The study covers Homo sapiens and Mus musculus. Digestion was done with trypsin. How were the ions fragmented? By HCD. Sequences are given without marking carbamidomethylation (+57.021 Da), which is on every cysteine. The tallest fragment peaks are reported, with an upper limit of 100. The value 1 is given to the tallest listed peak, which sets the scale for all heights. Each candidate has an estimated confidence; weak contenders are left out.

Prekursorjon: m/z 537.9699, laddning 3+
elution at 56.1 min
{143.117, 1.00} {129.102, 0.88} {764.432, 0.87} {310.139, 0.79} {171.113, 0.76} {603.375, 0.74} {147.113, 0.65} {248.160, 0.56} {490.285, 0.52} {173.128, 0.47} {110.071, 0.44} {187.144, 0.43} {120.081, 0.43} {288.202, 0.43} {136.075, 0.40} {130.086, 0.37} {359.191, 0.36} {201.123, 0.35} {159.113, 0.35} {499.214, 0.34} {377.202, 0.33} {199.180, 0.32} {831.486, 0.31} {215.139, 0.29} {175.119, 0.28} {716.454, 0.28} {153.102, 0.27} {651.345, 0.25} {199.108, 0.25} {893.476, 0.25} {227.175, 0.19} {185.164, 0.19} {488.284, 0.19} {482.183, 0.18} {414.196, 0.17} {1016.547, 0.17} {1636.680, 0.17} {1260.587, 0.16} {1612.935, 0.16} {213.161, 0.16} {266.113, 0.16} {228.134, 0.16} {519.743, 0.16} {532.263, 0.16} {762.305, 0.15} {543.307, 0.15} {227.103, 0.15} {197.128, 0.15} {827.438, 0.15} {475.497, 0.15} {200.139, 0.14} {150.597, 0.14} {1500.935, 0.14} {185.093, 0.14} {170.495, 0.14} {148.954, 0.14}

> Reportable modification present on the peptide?
No modification to report.

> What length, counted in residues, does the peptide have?
15 residues in total.

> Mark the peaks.
y1 at 147.11, y2 at 248.16, y3 at 377.20, y4 at 490.29, y5 at 603.38, y6 at 716.45, y7 at 831.49, y9 at 1016.55, b2 at 171.11, y1-H2O at 129.10, y1-NH3 at 130.09, y3-H2O at 359.19, b2-H2O at 153.10, a2 at 143.12, NADI internal at 414.20, PTNAD internal at 499.21

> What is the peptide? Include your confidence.
AVLNPTNADILIETK, 99%

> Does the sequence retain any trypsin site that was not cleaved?
Count: 0.

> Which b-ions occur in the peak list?
b2.

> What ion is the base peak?
Assignment for m/z 143.117: a2, i.e. the first 2 residues (AV), charge 1+, minus CO.

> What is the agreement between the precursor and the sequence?
Referenced to the computed m/z of 537.9699, the error is 0.0 ppm.